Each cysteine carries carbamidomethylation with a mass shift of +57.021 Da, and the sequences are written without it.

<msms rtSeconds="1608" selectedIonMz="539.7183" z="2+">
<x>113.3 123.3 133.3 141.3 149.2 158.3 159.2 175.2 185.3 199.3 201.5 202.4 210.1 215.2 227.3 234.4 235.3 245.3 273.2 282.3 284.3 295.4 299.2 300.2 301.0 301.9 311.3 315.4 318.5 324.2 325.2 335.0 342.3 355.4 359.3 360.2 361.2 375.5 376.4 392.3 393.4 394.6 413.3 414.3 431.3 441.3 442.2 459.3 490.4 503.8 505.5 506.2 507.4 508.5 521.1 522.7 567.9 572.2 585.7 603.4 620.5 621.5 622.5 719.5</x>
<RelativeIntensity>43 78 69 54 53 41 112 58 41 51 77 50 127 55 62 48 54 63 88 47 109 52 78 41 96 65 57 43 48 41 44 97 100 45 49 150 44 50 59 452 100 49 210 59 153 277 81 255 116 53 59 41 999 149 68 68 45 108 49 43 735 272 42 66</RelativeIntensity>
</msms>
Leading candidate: MMEDDGQPR
Posterior probability: 0.65
Runners-up: none found
Peak assignments: 175.2 -> y1 +R; 572.2 -> y5; 392.3 -> b3 +MME; 507.4 -> b4 +D; 158.3 -> y1-NH3; 245.3 -> b2-H2O; 235.3 -> a2; 393.4 -> b3 13C; 508.5 -> b4 13C

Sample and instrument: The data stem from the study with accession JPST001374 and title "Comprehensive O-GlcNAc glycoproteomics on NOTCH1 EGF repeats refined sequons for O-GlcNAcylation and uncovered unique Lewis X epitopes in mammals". organism=Mus musculus. Experimental condition: genotype: EOGT and FUT2 overexpression. Digested with trypsin. Instrument: Orbitrap Fusion, HCD. Fragment tolerance: 0.5 m/z.